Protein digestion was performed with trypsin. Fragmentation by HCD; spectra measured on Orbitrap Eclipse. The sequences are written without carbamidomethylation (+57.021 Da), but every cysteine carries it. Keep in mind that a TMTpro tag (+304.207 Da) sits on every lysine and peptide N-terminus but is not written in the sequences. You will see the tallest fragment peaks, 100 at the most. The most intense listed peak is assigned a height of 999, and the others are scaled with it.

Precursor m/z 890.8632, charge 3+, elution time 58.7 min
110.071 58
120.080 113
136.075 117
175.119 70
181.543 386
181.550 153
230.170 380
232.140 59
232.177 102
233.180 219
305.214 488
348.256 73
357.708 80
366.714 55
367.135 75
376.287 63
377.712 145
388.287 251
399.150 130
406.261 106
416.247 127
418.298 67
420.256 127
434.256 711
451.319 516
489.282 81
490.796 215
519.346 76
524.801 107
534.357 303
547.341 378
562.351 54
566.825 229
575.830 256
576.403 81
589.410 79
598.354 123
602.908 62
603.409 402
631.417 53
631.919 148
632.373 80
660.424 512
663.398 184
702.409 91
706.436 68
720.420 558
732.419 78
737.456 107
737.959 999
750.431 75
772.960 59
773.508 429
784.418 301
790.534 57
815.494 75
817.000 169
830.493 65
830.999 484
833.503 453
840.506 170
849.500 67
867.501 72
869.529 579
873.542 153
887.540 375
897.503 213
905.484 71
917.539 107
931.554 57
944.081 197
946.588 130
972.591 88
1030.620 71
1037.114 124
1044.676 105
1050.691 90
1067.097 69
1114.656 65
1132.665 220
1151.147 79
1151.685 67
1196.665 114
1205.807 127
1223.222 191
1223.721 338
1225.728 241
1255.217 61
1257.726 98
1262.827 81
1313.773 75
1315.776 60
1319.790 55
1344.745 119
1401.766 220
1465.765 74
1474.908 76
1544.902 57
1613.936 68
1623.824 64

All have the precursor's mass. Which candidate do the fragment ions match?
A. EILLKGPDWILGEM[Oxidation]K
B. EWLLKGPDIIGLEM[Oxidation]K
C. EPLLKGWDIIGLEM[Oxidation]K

Answer A: EILLKGPDWILGEM[Oxidation]K. b and y ions matched to peaks: 21 for A, 8 for B and 8 for C.

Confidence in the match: 0.99
Peaks accounted for: 305.214 is tag ion, 406.261 is a1, 434.256 is b1, 451.319 is y1, 519.346 is a2, 534.357 is y2-64, 547.341 is b2, 598.354 is y2, 603.409 is b5(2+), 631.919 is b6(2+), 660.424 is b3, 663.398 is y3-64, 702.409 is int(KGPD), 720.420 is y4-64, 737.959 is b8(2+), 773.508 is b4, 784.418 is y4, 830.999 is b9(2+), 833.503 is y5-64, 869.529 is p-64(3+), 887.540 is b10(2+), 897.503 is y5, 944.081 is b11(2+), 946.588 is y6-64, 972.591 is b12(2+), 1037.114 is b13(2+), 1132.665 is y7-64, 1196.665 is y7, 1205.807 is b5, 1262.827 is b6, 1344.745 is y9-64, 1401.766 is y10-64, 1465.765 is y10, 1474.908 is b8